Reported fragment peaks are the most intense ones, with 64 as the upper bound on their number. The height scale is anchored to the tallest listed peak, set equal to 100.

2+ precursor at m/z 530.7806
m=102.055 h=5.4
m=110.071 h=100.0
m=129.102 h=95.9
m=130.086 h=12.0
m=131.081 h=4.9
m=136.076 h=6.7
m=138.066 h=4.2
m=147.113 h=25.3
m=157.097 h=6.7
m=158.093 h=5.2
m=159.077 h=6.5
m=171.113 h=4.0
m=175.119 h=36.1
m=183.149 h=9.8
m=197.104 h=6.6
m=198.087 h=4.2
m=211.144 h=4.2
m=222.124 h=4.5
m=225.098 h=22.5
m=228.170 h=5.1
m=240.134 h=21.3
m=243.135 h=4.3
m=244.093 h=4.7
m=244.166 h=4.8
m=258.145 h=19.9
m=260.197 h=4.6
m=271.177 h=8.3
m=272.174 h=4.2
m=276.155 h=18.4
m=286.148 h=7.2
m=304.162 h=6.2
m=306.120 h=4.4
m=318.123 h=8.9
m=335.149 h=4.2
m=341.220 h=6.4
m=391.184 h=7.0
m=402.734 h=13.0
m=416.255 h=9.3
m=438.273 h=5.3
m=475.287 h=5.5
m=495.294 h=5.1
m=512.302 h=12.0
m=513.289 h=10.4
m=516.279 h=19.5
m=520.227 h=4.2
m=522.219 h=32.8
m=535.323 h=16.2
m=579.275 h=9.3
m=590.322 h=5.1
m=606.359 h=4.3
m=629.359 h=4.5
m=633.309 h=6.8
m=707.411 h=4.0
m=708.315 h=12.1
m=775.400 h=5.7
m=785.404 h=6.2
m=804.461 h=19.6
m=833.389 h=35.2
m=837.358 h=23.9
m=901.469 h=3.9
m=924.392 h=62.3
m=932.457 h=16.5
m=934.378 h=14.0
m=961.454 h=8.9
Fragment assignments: 147.11 = y1, 276.16 = y2, 391.18 = y3, 520.23 = y4, 633.31 = y5, 833.39 = y7, 932.46 = y8, 228.17 = b2, 785.40 = b7, 129.10 = y1-H2O, 130.09 = y1-NH3, 258.15 = y2-H2O, 211.14 = b2-NH3, 102.06 = E immonium
Suggested sequence: KVAELEDEK (confident, 99%)
Modifications: none; Chemical formula: C45H77N11O18; Monoisotopic mass: 1059.5448 Da; Intensity explained: 30%; Backbone bonds with an ion: 7 of 8; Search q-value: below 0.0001; Order not fixed by the main ion series: A3-E4

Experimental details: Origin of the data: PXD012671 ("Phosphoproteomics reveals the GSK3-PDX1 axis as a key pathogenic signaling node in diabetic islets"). Species in the dataset: Homo sapiens and Mus musculus. Sample conditions: material: pancreatic islets. Protease used: trypsin. Instrument used: Q Exactive. Fragmentation used: HCD.